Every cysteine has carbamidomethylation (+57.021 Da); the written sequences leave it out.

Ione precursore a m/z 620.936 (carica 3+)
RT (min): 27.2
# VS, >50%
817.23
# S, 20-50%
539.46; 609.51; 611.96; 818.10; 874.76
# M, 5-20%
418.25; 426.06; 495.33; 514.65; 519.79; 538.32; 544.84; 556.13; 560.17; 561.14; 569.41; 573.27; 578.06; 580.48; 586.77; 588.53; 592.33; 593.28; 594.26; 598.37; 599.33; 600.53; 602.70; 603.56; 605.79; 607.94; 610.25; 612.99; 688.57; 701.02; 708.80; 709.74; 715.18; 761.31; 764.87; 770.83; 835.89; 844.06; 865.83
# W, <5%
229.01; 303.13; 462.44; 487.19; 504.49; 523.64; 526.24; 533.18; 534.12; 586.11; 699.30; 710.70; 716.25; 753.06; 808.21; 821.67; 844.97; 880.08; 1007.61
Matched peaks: 817.23 y13(2+), 874.76 y14(2+), 709.74 y11(2+), 770.83 b13-18(2+), 844.06 b14(2+), 865.83 y14-17(2+) or y14-18(2+), 560.17 y4, 229.01 b2, 303.13 y2, 699.30 b6-18
Top hit: LDSQCLHGDM[Oxidation]QQEQR
Chance of being right: 0.99
Chemical formula: C72H117N25O29S2; Intensity explained: 28%; From protein: RNA helicase (Tb05.45E22.770, Q57Z07); Location: 322-336; Neutral mass: 1859.786 Da; Order not shown by the fragments: S3-Q4, C5-Q11, Q12-E13

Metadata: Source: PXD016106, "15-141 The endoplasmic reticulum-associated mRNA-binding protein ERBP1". Taxon: Trypanosoma brucei. The study characterises the Trypanosoma brucei ER-associated mRNA-binding protein ERBP1. Proteins co-purifying with TAP-tagged ERBP1 from bloodstream-form cells were identified by LC-MS in three independent experiments, with TAP-GFP cell lines as control. Tandem affinity purification of TAP-ERBP1 (IgG sepharose, TEV cleavage, calmodulin column, EGTA elution) from bloodstream-form T. brucei; co-purifying proteins analysed by LC-MS on an LTQ Orbitrap; label-free quantification. The sample: material: bloodstream-form cells, affinity-purified protein complexes; extract: tandem affinity purification eluate. The enzyme used for digestion was trypsin. Note that the data were acquired on LTQ Orbitrap with CID fragmentation. Fragment m/z values are accurate only to about 0.5.